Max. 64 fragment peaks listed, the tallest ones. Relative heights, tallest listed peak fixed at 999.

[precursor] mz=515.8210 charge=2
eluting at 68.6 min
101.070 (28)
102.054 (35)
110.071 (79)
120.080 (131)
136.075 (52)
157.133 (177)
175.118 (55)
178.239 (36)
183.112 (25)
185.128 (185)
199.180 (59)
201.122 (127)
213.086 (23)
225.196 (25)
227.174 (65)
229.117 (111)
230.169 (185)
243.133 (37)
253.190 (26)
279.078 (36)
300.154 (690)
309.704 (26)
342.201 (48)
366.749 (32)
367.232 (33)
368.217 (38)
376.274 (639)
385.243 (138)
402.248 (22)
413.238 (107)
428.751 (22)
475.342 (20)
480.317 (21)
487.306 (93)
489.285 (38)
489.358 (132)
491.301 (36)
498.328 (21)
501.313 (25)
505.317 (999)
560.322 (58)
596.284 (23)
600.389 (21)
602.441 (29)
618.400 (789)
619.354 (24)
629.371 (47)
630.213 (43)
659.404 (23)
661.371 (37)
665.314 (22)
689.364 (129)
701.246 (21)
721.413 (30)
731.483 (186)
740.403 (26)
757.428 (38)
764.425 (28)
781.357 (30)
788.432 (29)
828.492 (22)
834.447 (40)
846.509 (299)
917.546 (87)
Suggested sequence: LADLLEK[+229.1629]
How sure: near certain, 99%
Modifications: a TMT 6/10/11-plex tag on K7
Formula: C44[13C]4H84N9[15N]O14
Matched intensity: 75%
Cleavages seen: 6 of 6
Neutral mass: 1029.627 Da
Assignments:
- E immonium, 102.05
- a2, 157.13
- b2, 185.13
- int. LL-CO, 199.18
- int. DL-CO, 201.12
- int. LL, 227.17
- int. DL, 229.12
- whole tag, 230.17
- int. LE, 243.13
- b3, 300.15
- int. DLL, 342.20
- y1, 376.27
- a4, 385.24
- b4, 413.24
- y2-H2O, 487.31
- y2, 505.32
- y3-H2O, 600.39
- y3, 618.40
- y4, 731.48
- y5-H2O, 828.49
- y5, 846.51
- y6, 917.55

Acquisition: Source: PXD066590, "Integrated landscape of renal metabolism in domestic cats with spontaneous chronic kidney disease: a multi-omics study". The sample originates from Felis catus. Experimental condition: material: kidney cortex. Enzyme used for proteolysis: trypsin. Instrument | Orbitrap Fusion Lumos.